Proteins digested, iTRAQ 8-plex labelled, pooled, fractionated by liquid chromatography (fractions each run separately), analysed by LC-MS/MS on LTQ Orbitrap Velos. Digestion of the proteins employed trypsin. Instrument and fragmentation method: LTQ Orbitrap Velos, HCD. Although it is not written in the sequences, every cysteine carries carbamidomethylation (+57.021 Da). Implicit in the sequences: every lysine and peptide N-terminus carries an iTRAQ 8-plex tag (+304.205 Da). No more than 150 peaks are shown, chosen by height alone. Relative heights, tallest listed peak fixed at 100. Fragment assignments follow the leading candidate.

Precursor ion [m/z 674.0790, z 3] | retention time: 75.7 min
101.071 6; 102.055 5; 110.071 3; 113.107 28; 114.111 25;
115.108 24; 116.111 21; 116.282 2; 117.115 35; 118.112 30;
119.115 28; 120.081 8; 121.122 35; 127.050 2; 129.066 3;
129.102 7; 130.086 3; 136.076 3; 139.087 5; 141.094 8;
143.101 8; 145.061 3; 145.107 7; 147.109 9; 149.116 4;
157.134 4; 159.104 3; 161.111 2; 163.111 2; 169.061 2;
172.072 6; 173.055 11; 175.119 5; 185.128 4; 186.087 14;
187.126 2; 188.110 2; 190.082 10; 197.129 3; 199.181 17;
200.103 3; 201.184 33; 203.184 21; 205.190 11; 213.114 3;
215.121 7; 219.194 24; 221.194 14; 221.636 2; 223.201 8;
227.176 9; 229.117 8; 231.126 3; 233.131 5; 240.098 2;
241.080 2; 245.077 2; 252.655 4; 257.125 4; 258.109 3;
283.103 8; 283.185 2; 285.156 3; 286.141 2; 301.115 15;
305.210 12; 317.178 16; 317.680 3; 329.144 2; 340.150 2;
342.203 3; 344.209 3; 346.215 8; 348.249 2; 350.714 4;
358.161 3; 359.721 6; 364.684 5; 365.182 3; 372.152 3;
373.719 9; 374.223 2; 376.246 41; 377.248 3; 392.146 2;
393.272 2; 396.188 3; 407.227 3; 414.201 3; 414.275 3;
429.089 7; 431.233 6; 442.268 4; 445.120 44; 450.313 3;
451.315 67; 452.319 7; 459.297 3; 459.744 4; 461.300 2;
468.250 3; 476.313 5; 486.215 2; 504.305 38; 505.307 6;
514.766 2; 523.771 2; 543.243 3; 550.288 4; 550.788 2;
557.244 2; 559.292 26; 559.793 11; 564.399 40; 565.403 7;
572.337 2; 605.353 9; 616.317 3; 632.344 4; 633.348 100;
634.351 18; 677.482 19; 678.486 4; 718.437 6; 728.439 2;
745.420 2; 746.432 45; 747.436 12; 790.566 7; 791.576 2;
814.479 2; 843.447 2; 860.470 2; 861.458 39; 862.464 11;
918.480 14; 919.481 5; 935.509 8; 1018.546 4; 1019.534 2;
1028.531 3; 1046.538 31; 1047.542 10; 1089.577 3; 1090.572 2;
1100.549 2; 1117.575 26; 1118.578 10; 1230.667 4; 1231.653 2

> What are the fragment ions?
101.071 is immonium Q | 102.055 is immonium E | 113.107 is reporter | 114.111 is reporter | 115.108 is reporter | 116.111 is reporter | 117.115 is reporter | 118.112 is reporter | 119.115 is reporter | 121.122 is reporter | 145.061 is internal DG-CO | 157.134 is internal AL-CO | 173.055 is internal DG | 185.128 is internal AL | 186.087 is internal GQ | 199.181 is internal LL-CO | 200.103 is internal QA | 227.176 is internal LL | 229.117 is internal ID | 240.098 is internal QE-H2O | 257.125 is internal GQA | 258.109 is internal QE | 286.141 is internal IDG | 301.115 is internal DGQ | 305.210 is cleaved tag | 340.150 is internal EID-H2O | 348.249 is a1+ | 358.161 is internal EID | 372.152 is internal DGQA | 376.246 is b1+ | 377.248 is b1+ M+1 | 414.201 is internal IDGQ | 451.315 is y1+ | 452.319 is y1+ M+1 | 476.313 is a2+ | 486.215 is internal QEID | 504.305 is b2+ | 505.307 is b2+ M+1 | 564.399 is y2+ | 565.403 is y2+ M+1 | 605.353 is a3+ | 616.317 is b3-NH3+ | 633.348 is b3+ | 634.351 is b3+ M+1 | 677.482 is y3+ | 678.486 is y3+ M+1 | 718.437 is a4+ | 746.432 is b4+ | 747.436 is b4+ M+1 | 790.566 is y4+ | 791.576 is y4+ M+1 | 814.479 is y12-NH3++ | 843.447 is b5-H2O+ | 861.458 is b5+ | 862.464 is b5+ M+1 | 918.480 is b6+ | 919.481 is b6+ M+1 | 1018.546 is a7+ | 1019.534 is a7+ M+1 | 1028.531 is b7-H2O+ | 1046.538 is b7+ | 1047.542 is b7+ M+1 | 1089.577 is a8+ | 1090.572 is a8+ M+1 | 1100.549 is b8-NH3+ | 1117.575 is b8+ | 1118.578 is b8+ M+1 | 1230.667 is b9+ | 1231.653 is b9+ M+1

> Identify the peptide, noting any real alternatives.
#1 AQEIDGQALLLLK	99%

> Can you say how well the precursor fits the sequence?
The calculated value is m/z 674.0803, and the resulting error is -1.9 ppm.

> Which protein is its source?
Polyhomeotic homolog 3 (Phc3, A0A0G2K2B0, Rattus norvegicus), residues 971 to 983 (not unique: other genes encoding it, 1).

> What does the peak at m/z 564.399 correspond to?
For m/z 564.399, the assignment is y2+: the last 2 residues (LK), charge 1+.